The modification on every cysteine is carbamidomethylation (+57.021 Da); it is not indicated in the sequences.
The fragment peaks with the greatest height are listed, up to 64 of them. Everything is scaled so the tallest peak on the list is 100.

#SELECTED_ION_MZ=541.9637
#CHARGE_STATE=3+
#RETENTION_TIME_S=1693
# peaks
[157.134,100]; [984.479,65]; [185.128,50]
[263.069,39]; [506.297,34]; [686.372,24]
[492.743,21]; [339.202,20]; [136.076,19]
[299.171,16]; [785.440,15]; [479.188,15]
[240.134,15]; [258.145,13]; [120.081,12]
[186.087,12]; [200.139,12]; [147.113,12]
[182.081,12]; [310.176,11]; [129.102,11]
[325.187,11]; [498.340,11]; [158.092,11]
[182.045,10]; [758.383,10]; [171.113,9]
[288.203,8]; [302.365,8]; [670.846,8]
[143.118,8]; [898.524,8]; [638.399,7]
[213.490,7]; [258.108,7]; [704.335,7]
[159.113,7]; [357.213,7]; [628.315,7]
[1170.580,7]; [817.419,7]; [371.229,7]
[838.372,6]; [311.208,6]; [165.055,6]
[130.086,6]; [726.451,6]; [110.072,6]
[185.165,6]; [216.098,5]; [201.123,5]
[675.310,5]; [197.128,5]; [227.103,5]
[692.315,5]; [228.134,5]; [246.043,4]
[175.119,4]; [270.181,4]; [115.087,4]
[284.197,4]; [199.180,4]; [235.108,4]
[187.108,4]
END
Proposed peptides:
- AIVGLSVPEHDPVYK (0.99)
Molecular formula: C75H118N18O22; Calculated monoisotopic mass: 1622.8668 Da; Mass error: +1.5 ppm; Share of listed intensity explained: 58%; Backbone bonds with an ion: 8 of 14; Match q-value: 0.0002; Measured neutral mass: 1622.869 Da; Cleavage: one end was not made by the enzyme
What each peak is: 110.072 H immonium | 129.102 y(1)-H2O | 130.086 y(1)-NH3 | 136.076 Y immonium | 143.118 int. GL-CO | 147.113 y(1) | 157.134 a(2) | 159.113 int. SV-CO | 171.113 int. GL | 185.128 b(2) | 187.108 int. SV | 197.128 int. VP | 201.123 int. LS | 227.103 int. PE | 240.134 int. GLS-H2O | 258.145 int. GLS | 270.181 int. IVG | 284.197 b(3) | 310.176 y(2) | 357.213 int. VGLS | 479.188 int. PEHD | 492.743 y(8)++ | 506.297 y(4) | 670.846 y(12)++ | 675.310 int. PEHDPV | 758.383 y(6) | 984.479 y(8) | 1170.580 y(10)

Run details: The biological source of the sample is Legionella pneumophila. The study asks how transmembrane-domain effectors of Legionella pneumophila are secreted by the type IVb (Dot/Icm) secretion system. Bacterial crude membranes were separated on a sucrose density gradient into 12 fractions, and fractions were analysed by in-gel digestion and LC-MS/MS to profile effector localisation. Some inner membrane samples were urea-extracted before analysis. Proteolytic enzyme: trypsin. For these measurements the instrument was Q Exactive and fragmentation was done by HCD.